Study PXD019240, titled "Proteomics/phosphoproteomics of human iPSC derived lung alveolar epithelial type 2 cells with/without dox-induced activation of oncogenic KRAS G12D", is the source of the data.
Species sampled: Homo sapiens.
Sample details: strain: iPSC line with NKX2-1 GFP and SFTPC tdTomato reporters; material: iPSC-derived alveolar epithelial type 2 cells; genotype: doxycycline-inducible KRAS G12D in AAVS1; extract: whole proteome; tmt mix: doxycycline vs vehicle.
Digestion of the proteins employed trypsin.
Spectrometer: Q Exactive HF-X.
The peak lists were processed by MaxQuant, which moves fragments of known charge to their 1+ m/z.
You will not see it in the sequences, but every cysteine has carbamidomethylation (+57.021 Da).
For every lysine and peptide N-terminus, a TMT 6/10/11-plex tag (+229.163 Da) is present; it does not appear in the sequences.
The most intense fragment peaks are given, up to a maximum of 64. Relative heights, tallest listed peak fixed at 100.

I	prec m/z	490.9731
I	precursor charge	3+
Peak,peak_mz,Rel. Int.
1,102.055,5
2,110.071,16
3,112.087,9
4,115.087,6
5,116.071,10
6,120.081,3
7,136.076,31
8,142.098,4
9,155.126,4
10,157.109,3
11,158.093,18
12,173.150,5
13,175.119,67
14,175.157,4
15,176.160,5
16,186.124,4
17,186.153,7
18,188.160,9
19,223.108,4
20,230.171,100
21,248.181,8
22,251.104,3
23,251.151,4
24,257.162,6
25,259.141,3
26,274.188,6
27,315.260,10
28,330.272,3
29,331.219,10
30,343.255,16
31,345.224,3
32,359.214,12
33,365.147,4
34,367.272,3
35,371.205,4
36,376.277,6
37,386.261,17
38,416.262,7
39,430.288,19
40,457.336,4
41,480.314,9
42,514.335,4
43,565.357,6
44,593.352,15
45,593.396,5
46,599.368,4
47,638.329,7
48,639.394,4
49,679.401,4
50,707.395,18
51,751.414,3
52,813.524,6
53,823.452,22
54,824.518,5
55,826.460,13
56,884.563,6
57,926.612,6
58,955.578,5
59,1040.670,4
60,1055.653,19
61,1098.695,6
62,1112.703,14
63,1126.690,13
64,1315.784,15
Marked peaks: tag ion = 230.171, y1+ = 175.119, b5+ = 1055.653, y1-NH3+ = 158.093, y8+ = 1112.703, b6+ = 1126.690, b1+ = 359.214, a1+ = 331.219, R-NH3 immonium = 112.087, y4+ = 416.262, b3+ = 813.524, y2+ = 274.188, b4+ = 926.612, y2-NH3+ = 257.162, a6+ = 1098.695, E immonium = 102.055, b7++ = 599.368, y1-H2O+ = 157.109, y3+ = 345.224
Possible peptides:
1) EPKLEAAVR (confidence 0.99)
Modified residues: only the fixed ones
Elemental formula: C60[13C]8H117N15[15N]2O18
Calculated monoisotopic mass: 1469.8972 Da
Bond coverage: 7 of 8
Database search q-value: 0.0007
Protein: UDP-glucose:glycoprotein glucosyltransferase 1 (UGGT1, Q9NYU2)
Location: 1500-1508